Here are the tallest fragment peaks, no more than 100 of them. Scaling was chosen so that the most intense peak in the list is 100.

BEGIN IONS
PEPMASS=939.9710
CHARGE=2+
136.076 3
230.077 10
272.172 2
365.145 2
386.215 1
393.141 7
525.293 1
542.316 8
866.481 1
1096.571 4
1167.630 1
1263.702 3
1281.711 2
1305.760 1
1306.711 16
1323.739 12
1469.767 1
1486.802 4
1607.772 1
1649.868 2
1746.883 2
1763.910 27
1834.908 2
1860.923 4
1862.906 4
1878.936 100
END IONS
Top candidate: DNYYPITEILDRNPR
Confidence: secure, 99%
Calculated mass: 1877.9272 Da
Error: +0.1 ppm
Matched intensity: 92%
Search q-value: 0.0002
Observed mass: 1877.927 Da
Interpreted peaks: 136.08 -> Y immonium; 230.08 -> b(2); 272.17 -> y(2); 365.15 -> a(3); 386.22 -> y(3); 393.14 -> b(3); 525.29 -> y(4)-NH3; 542.32 -> y(4); 866.48 -> y(7)-NH3; 1096.57 -> y(9)-NH3; 1306.71 -> y(11)-NH3; 1323.74 -> y(11); 1469.77 -> y(12)-NH3; 1486.80 -> y(12); 1607.77 -> b(13); 1649.87 -> y(13); 1746.88 -> y(14)-NH3; 1763.91 -> y(14); 1878.94 -> parent

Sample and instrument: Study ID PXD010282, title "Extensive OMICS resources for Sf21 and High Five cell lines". Species listed for the study: Spodoptera frugiperda and Trichoplusia ni. Enzyme used for proteolysis: trypsin. Where isotope peaks gave a fragment's charge, it was converted to its singly charged m/z.